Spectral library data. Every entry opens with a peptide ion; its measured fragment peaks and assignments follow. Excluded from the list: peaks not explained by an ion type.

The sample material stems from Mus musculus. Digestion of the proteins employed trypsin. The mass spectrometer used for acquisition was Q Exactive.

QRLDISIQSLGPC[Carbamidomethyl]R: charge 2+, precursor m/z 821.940
158.0928 [2](y1-NH3) 175.1194 [11](y1) 268.1410 [15](b2-NH3) 285.1659 [7](b2) 398.2536 [2](b3)
415.1747 [10](y3-NH3) 432.2009 [2](y3) 472.1975 [9](y4-NH3) 489.2253 [11](y4) 496.2533 [6](b4-NH3)
513.2798 [33](b4) 626.3602 [3](b5) 689.3391 [4](y6) 812.9341 [45](p-H2O++) 813.4302 [100](p-NH3++)
817.4036 [9](y7) 930.4796 [3](y8) 1017.5173 [16](y9) 1041.5554 [3](b9) 1130.6055 [25](y10)
1154.6547 [3](b10) 1211.6683 [3](b11) 1245.6346 [10](y11) 1358.6973 [13](y12)
Probability correct: 0.99

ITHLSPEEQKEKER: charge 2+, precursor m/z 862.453
175.1192 [21](y1) 223.1555 [20](internal HL-CO) 239.1131 [9](internal TH) 251.1501 [22](internal HL) 334.1876 [32](b3-H2O)
338.1832 [9](internal HLS) 352.1986 [100](b3) 437.2894 [7](a4) 439.2292 [7](internal THLS) 465.2844 [20](b4)
534.3054 [8](b5-H2O) 552.3143 [24](b5) 755.3893 [37](y12++) 805.9070 [9](y13++) 806.4129 [11](y13++ isotope)
817.4538 [7](y6) 853.4495 [11](p-H2O++) 1172.5901 [75](y9) 1259.6218 [79](y10) 1372.7145 [35](y11)
Probability correct: 0.99

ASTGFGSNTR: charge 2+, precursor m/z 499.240
74.0609 [65](immonium T) 112.0876 [7](immonium R-NH3) 120.0812 [55](immonium F) 131.0818 [28](a2) 141.0658 [10](b2-H2O)
158.0924 [9](y1-NH3) 159.0768 [36](b2) 175.1195 [37](y1) 177.1027 [11](internal GF-CO) 189.0875 [9](internal ST)
205.0971 [7](internal GF) 242.1130 [13](b3-H2O) 341.1690 [9](y6++) 411.1984 [18](y8-H2O++) 477.2433 [13](y4)
534.2638 [100](y5) 681.3315 [36](y6) 738.3527 [60](y7) 839.4009 [14](y8)
Probability correct: 0.99

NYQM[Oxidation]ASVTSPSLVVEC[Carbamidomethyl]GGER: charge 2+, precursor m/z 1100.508
175.1189 [10](y1) 219.0794 [5](internal M[Oxidation]A) 250.1185 [14](a2) 276.1006 [10](internal QM[Oxidation]) 278.1134 [10](b2)
292.1299 [5](internal YQ) 347.1376 [9](internal QM[Oxidation]A) 389.1463 [3](b3-NH3) 406.1716 [32](b3) 418.2046 [13](y4)
536.1821 [3](b4-NH3) 553.2108 [15](b4) 578.2366 [25](y5) 607.2241 [10](b5-NH3) 624.2452 [10](b5)
693.2643 [4](b6-H2O) 707.2800 [22](y6) 711.2852 [4](b6) 806.3511 [24](y7) 905.4159 [11](y8)
1202.5853 [80](y11) 1289.6163 [42](y12) 1390.6647 [100](y13) 1489.7378 [22](y14) 1576.7732 [47](y15)
1647.8048 [23](y16) 1730.8302 [5](y17-CH4SO)
Probability correct: 0.99